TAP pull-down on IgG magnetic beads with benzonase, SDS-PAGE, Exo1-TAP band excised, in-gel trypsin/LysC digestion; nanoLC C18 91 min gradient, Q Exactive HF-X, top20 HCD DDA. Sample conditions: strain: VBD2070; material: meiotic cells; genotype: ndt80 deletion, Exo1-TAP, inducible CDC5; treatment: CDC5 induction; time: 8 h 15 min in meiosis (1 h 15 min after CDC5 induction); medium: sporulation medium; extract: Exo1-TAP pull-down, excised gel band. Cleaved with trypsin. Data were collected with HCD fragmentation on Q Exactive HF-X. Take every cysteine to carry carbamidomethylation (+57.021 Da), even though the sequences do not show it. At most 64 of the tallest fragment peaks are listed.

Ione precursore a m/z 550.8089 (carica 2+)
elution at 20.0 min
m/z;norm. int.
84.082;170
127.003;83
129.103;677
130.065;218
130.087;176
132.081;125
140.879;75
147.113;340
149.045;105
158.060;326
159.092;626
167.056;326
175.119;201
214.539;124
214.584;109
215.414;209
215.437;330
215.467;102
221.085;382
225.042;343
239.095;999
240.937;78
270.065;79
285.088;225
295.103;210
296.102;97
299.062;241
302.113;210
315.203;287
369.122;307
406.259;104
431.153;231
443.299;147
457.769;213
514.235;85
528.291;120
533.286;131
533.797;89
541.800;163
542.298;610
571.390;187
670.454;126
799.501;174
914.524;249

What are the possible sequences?
WDEVKKPAK (0.99)

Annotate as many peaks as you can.
y1 +K 147.113 | y3 +PA 315.203 | y4 +K 443.299 | y5 +K 571.390 | y6 +V 670.454 | y7 +E 799.501 | y8 +D 914.524 | y8²⁺ 457.769 | b2 +WD 302.113 | b3 +E 431.153 | y1-H2O 129.103 | y1-NH3 130.087 | precursor-H2O²⁺ 541.800 | precursor-NH3²⁺ 542.298 | K-NH3 immonium 84.082 | W immonium 159.092